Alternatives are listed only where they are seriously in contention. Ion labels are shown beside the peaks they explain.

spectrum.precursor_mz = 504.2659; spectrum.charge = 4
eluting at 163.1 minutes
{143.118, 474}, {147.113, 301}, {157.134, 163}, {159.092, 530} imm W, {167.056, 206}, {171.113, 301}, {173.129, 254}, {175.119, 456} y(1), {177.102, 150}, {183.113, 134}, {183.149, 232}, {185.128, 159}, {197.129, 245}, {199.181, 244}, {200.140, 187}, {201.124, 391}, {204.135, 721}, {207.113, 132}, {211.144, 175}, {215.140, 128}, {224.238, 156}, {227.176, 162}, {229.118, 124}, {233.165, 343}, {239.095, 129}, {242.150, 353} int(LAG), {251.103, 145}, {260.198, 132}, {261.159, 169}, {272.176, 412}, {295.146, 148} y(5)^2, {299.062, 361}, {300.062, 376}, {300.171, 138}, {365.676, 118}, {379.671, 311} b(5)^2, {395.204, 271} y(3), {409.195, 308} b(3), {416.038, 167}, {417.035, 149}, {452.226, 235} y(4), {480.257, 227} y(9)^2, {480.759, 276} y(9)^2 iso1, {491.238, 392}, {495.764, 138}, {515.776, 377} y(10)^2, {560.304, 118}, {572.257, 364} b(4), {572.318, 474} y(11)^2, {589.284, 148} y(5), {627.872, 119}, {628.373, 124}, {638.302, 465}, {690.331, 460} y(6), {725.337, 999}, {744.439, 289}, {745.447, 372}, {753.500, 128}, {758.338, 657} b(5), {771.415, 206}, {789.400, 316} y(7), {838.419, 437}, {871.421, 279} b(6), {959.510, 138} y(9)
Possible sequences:
#1 RHDYWLLAGIVTHGYGR (confidence 99%)
Calculated mass: 2013.0333 Da
Share of listed intensity explained: 36%
Cleavages seen: 12 of 16
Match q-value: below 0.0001
Precursor neutral mass: 2013.034 Da
Residues whose order the peaks leave open: R1-D3, G9-I10, Y15-G16

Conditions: Origin (species): Drosophila melanogaster. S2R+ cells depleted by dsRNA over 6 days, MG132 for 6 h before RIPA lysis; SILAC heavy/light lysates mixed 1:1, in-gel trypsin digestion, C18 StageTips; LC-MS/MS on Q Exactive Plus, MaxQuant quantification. Protein digestion was performed with trypsin. Instrument: Q Exactive Plus (fragmentation by HCD).